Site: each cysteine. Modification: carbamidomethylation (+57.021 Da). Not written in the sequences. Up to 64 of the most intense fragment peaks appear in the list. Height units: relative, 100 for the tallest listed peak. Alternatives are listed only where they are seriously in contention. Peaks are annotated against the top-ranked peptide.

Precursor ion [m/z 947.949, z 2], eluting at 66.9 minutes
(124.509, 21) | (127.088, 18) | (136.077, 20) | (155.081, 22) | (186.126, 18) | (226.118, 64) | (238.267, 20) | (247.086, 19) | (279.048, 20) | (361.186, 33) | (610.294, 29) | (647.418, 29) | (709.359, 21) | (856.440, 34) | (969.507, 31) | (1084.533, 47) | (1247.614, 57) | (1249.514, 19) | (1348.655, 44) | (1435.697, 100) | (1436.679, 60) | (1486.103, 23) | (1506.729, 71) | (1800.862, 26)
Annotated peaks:
610.294,y5
709.359,y6 +V
856.440,y7 +F
969.507,y8 +I
1084.533,y9 +D
1247.614,y10 +Y
1348.655,y11 +T
1435.697,y12 +S
1506.729,y13 +A
155.081,b2 +GP
226.118,b3 +A
127.088,a2
136.077,imm(Y)
Interpretation: GPAYASTYDIFVTNGYR - confident, 99%
Formula: C87H123N21O27
Theoretical neutral mass: 1893.8897 Da
Matched intensity: 66%
Backbone bonds with an ion: 11 of 16
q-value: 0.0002
Source protein: DNA, SC038 (AO090038000540, Q2U2A4)
Measured neutral mass: 1893.883 Da
Residues whose order the peaks leave open: G1-P2, T13-R17

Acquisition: The study's record names Lathyrus oleraceus and Aspergillus oryzae RIB40. Aqueous extracts of colonized peas; SDC lysis, TCEP/CAA reduction-alkylation, Lys-C/trypsin digestion, C18 cleanup; nanoLC C18 85 min gradient, Orbitrap Exploris 480 DDA HCD, technical triplicates. Recorded for this sample: material: aqueous extract of colonized pea; time: 7 days; medium: whole yellow pea (solid-state fermentation). The peptides come from proteins digested with trypsin. Run on Orbitrap Exploris 480.